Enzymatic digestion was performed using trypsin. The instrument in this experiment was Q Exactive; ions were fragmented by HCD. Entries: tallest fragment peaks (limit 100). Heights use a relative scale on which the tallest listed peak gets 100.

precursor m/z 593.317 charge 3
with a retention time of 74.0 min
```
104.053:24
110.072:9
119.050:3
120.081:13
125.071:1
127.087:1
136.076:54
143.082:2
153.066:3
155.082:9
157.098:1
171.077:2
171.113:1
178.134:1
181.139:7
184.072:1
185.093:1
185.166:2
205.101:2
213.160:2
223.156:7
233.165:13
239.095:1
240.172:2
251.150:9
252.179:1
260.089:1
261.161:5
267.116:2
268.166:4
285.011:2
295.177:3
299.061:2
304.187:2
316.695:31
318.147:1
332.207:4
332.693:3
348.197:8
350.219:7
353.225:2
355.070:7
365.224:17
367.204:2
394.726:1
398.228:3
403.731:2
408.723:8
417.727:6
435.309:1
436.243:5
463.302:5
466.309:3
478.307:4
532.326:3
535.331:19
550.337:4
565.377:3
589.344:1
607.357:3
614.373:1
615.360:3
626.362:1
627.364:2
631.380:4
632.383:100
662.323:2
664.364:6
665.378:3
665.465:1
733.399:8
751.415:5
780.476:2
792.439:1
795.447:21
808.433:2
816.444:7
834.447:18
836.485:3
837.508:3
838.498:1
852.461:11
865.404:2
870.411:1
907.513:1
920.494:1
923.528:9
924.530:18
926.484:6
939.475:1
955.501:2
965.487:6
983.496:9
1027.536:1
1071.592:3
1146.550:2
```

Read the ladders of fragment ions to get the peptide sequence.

The precursor's neutral mass is 1776.929 Da, given m/z 593.317 and charge 3+.

The y-ion series, read from the C-terminus, with a start of 19.018 (water plus a proton):
y1 181.139: +162.121 = R(+6.02)
y3 365.224: +184.085 = a gap that fits P + S (order open)
y4 478.307: +113.083 = L/I
y5 535.331: +57.024 = G
y6 632.383: +97.052 = P
y7 795.447: +163.064 = Y
y8 926.484: +131.037 = M
y9 1027.536: +101.052 = T
Subtract the last y ion from the whole peptide (MH+): 750.40 = an unresolved gap

b-ion series, N-terminus onward, starting at 1.007 (a proton):
b2 251.150: +250.143 = a gap that fits H + L/I (order open)
b3 350.219: +99.069 = V
b4 463.302: +113.083 = L/I
b5 550.337: +87.035 = S
b6 607.357: +57.020 = G
b8 751.415: +144.058 = a gap that fits G + S (order open)
b9 852.461: +101.046 = T
b10 983.496: +131.035 = M
b11 1146.550: +163.054 = Y

The steps fix <250.143>VLSG<144.058>TMYPGL<184.085>R[Label:13C(6)], where a mass stands for residues that they leave open. Each L may be isoleucine.

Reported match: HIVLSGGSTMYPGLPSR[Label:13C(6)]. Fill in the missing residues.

250.143 = HI (calculated 250.143)
144.058 = GS (calculated 144.053)
184.085 = PS (calculated 184.085)
Whole peptide: calculated 1776.929 Da, measured 1776.929.

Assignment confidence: almost certain, 99%
Annotation: 181.139: y1, 365.224: y3, 478.307: y4, 535.331: y5, 268.166: y5^2, 632.383: y6, 316.695: y6^2, 795.447: y7, 398.228: y7^2, 926.484: y8, 1027.536: y9, 251.150: b2, 350.219: b3, 463.302: b4, 550.337: b5, 607.357: b6, 332.693: b7^2, 751.415: b8, 852.461: b9, 983.496: b10, 1146.550: b11, 348.197: y3-NH3, 614.373: y6-H2O, 615.360: y6-NH3, 332.207: b3-H2O, 532.326: b5-H2O, 589.344: b6-H2O, 295.177: b6-H2O^2, 733.399: b8-H2O, 367.204: b8-H2O^2, 834.447: b9-H2O, 417.727: b9-H2O^2, 965.487: b10-H2O, 223.156: a2, 435.309: a4, 955.501: a10, 127.087: PG-CO internal, 155.082: PG internal, 157.098: PS-CO internal, 171.113: GL internal, 185.093: PS internal, 185.166: IV-CO internal, 213.160: IV internal, 318.147: YPG internal, 104.053: imm(M), 110.072: imm(H), 136.076: imm(Y)